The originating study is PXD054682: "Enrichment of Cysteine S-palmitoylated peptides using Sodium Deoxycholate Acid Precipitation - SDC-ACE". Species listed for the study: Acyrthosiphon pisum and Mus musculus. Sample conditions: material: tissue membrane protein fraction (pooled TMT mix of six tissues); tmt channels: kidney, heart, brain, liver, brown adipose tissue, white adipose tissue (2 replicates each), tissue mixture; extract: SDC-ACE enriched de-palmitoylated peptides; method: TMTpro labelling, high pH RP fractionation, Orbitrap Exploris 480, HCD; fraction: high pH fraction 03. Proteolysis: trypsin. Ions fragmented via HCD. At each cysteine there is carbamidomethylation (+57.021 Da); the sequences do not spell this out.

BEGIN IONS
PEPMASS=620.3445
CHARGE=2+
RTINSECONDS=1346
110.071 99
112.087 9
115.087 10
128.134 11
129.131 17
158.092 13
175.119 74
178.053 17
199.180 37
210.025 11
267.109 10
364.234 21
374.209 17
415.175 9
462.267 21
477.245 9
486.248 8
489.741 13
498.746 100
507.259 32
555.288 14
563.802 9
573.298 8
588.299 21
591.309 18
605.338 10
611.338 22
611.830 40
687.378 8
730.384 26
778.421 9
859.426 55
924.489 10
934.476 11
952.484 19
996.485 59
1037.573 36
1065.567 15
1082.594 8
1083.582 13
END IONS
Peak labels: 498.746 [y8-NH3 2+]; 110.071 [imm H]; 175.119 [y1]; 996.485 [y8-NH3]; 859.426 [y7-NH3]; 611.830 [prec-NH3 2+]; 199.180 [a2]; 1037.573 [a9]; 507.259 [y8 2+]; 730.384 [y6-NH3]; 611.338 [prec-H2O 2+]; 462.267 [y4]; 364.234 [b3]; 952.484 [b8]; 591.309 [y5]; 374.209 [y6 2+]; 1065.567 [b9]; 555.288 [y9-NH3 2+]; 158.092 [y1-NH3]; 934.476 [b8-H2O]; 267.109 [internal HE]; 924.489 [a8]; 778.421 [b6]; 112.087 [imm R-NH3]; 563.802 [y9 2+]; 573.298 [y5-H2O]
Peptide call: LIHERESSIR (confidence 0.99)
Theoretical neutral mass: 1238.6731 Da | Taxon: Mus musculus | Residues the ladder does not order: none